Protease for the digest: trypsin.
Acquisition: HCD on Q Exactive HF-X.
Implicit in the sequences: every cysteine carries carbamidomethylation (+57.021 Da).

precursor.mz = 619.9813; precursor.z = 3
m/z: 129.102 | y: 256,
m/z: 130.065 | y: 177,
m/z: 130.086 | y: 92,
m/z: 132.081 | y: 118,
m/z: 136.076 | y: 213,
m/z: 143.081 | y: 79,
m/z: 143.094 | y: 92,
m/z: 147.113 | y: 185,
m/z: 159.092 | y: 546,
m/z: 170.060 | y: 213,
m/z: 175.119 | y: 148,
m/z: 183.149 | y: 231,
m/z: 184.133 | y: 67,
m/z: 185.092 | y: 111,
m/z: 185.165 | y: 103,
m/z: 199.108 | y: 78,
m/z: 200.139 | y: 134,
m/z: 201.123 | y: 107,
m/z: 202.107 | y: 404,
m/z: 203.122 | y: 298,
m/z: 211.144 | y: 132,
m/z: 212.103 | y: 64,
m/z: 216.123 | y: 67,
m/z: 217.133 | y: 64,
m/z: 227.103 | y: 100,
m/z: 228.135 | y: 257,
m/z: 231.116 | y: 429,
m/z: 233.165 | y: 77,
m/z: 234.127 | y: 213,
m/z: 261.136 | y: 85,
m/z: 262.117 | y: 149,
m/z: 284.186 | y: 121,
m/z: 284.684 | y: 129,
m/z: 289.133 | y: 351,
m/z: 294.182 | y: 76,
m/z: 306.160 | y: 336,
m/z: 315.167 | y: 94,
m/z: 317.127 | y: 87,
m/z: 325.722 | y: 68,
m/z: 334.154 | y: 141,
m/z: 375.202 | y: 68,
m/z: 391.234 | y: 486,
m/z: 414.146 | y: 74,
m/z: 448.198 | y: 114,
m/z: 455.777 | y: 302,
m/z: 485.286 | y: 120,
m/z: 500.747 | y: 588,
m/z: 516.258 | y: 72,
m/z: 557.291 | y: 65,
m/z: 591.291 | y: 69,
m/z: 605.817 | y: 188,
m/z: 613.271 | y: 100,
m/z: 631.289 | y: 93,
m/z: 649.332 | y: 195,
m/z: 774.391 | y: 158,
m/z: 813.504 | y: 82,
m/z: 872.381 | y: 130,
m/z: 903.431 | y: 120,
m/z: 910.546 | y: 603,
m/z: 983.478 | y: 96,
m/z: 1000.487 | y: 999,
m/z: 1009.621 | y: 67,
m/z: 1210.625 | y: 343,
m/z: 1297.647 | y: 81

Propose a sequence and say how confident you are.
WFNLSPLPENMRPEK
Estimated probability: 99%

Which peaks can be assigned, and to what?
m/z 129.102: y1-H2O
m/z 130.086: y1-NH3
m/z 147.113: y1
m/z 159.092: imm(W)
m/z 306.160: a2
m/z 315.167: internal NLS
m/z 334.154: b2
m/z 375.202: internal FNL
m/z 448.198: b3
m/z 500.747: y8²⁺
m/z 557.291: y9²⁺
m/z 605.817: y10²⁺
m/z 631.289: b5-NH3
m/z 649.332: y11²⁺
m/z 774.391: y6
m/z 903.431: y7
m/z 1000.487: y8
m/z 1210.625: y10
m/z 1297.647: y11

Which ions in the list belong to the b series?
b2 and b3.

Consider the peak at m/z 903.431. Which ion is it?
The peak at m/z 903.431 is assigned to y7, which represents the last 7 residues (ENMRPEK), charge 1+.

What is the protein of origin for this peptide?
Insulysin (Esi_0007_0230, D8LRX2), residues 551 to 565.

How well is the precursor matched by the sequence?
A theoretical m/z of 619.9821 puts the error at -1.2 ppm.